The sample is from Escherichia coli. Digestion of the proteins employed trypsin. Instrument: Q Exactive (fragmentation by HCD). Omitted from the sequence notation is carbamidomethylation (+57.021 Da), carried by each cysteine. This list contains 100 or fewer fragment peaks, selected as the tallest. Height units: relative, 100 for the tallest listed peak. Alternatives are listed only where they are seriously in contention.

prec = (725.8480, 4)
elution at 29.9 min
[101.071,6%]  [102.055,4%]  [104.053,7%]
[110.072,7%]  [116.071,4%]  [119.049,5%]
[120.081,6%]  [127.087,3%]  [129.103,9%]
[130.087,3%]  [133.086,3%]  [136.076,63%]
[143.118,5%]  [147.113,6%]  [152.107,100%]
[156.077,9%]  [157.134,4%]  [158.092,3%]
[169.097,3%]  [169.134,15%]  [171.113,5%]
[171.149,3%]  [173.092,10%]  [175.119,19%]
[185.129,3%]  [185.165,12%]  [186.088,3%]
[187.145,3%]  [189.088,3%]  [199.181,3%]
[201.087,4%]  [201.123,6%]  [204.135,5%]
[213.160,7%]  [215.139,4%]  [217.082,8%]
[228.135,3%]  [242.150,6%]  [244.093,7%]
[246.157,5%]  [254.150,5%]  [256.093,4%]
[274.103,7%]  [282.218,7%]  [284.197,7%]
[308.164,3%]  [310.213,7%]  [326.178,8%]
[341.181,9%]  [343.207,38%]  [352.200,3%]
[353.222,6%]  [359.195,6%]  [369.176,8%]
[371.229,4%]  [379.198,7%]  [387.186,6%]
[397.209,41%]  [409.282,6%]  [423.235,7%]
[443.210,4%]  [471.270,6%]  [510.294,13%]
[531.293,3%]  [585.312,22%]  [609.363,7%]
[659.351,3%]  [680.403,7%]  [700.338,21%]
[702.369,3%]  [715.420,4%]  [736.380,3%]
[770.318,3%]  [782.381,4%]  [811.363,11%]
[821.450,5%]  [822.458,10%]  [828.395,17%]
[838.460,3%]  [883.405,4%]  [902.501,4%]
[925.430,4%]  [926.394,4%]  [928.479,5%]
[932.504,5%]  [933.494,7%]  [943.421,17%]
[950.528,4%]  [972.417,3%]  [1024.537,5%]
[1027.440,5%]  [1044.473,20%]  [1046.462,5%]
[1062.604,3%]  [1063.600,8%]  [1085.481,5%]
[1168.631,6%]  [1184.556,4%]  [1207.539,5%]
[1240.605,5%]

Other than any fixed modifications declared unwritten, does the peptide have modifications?
Yes: crotonylation on K3.

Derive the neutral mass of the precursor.
Subtract 1.00728 from the m/z and multiply the result by 4: 2899.363 Da.

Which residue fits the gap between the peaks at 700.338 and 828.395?
The spacing of 128.057 matches glutamine (Q), whose residue mass is 128.059.

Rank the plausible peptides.
AEK[Crotonyl]LVAMGGIGHTSCLYTDQDNQPAR (confidence 99%)

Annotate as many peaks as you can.
immonium Y = 136.076; b3 = 397.209; y3 = 343.207; y5 = 585.312; y6 = 700.338; y9 = 1044.473; y1 = 175.119; y8 = 943.421; y7 = 828.395; b4 = 510.294; int. LV-CO = 185.165; y7-NH3 = 811.363; a2 = 173.092; int. TD = 217.082; int. DQ = 244.093; b5 = 609.363; int. LV = 213.160; immonium H = 110.072; int. K[Crotonyl]L-CO = 282.218; immonium M = 104.053; int. LVA = 284.197; b3-H2O = 379.198; int. K[Crotonyl]L = 310.213; b6 = 680.403; immonium Q = 101.071; y4 = 471.270; int. K[Crotonyl]LV = 409.282; y2 = 246.157; int. VA-CO = 143.118; y9-NH3 = 1027.440; y10 = 1207.539; int. VA = 171.113; b2 = 201.087; immonium E = 102.055; y8-NH3 = 926.394; int. PA = 169.097; int. GGI = 228.135; y1-NH3 = 158.092; int. TS = 189.088

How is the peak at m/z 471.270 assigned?
The annotation at m/z 471.270 is y4, which stands for the last 4 residues (QPAR), charge 1+.

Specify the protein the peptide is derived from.
Bifunctional aldehyde-alcohol dehydrogenase AdhE (adhE, P0A9Q8), residues 356 to 381.